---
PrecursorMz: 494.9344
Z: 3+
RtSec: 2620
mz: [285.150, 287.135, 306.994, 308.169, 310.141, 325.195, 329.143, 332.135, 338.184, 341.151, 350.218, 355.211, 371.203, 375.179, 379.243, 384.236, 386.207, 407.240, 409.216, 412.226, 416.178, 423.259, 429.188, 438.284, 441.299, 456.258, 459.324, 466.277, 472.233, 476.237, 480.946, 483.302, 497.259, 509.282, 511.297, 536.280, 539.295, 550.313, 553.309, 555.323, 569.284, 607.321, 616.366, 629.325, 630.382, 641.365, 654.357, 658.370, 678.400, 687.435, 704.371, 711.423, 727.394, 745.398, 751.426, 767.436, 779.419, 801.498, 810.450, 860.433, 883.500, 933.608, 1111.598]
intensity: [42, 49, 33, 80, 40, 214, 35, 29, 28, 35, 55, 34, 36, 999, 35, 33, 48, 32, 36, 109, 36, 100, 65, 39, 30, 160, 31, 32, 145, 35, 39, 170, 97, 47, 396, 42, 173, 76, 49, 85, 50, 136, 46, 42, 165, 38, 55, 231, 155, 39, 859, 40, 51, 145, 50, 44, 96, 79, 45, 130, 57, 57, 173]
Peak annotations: {"y4": 536.280, "y5": 607.321, "y6": 704.371, "b3": 375.179, "b4": 472.233, "b5": 569.284, "b5 2+": 285.150, "b7": 779.419, "a7": 751.426, "internal-PAR": 325.195, "internal-RVD": 371.203, "internal-LPAR": 438.284, "internal-PARVD": 539.295}
Possible peptides: {"ARM(ox)PPPLPARVDF": "99%"}
Precursor error: +0.0 ppm
Explained intensity: 43%
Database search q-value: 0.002
Protein match: Glial fibrillary acidic protein (Cadr_000019499, A0A5N4D3W8)
Residues the ladder does not order: A1-M3, P6-L7, R10-F13

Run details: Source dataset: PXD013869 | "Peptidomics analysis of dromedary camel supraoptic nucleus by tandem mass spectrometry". organism=Camelus dromedarius. Sample conditions: run type: fraction series; material: supraoptic nucleus; setting: winter; extract: aqueous 2,5-dihydroxybenzoic acid extract, C18 HPLC fraction. Take into account that no protease digestion was applied to these peptides. Spectra were acquired on impact HD.